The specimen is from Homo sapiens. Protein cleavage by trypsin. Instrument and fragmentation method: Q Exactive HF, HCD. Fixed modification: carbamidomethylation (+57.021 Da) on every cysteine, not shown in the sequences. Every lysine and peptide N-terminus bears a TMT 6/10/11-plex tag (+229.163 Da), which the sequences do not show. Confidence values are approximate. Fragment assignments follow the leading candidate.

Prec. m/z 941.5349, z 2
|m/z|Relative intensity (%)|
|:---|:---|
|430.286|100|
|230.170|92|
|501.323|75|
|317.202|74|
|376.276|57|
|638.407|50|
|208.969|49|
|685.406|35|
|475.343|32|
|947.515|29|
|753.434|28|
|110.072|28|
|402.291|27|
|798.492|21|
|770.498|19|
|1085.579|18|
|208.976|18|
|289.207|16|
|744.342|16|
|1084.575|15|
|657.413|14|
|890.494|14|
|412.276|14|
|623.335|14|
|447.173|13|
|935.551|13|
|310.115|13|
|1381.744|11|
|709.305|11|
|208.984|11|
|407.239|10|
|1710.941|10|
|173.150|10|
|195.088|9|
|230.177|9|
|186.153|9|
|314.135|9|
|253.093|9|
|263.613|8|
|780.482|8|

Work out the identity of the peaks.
{"y1 +K": 376.276, "y2 +V": 475.343, "y3 +Y": 638.407, "y4 +D": 753.434, "y5 +H": 890.494, "y6 +G": 947.515, "y7 +H": 1084.575, "y10 +PSI": 1381.744, "b1 +S": 317.202, "b2 +L": 430.286, "b3 +A": 501.323, "b5 +PS": 685.406, "b6 +I": 798.492, "b7 +H": 935.551, "b2-H2O": 412.276, "b6-H2O": 780.482, "a1": 289.207, "a2": 402.291, "a5": 657.413, "a6": 770.498, "int HG": 195.088, "int HD": 253.093, "int GHD": 310.115, "int HGHD": 447.173, "imm(H)": 110.072, "intact tag": 230.170, "y7 M+1": 1085.579}

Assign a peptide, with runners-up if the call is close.
SLAPSIHGHDYVK (0.99)

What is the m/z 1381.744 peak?
The signal at m/z 1381.744 is annotated y10: the last 10 residues (PSIHGHDYVK), charge 1+.

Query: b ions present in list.
b1, b2, b3, b5, b6 and b7.

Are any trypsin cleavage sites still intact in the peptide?
No site was missed.

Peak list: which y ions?
y1, y2, y3, y4, y5, y6, y7 and y10.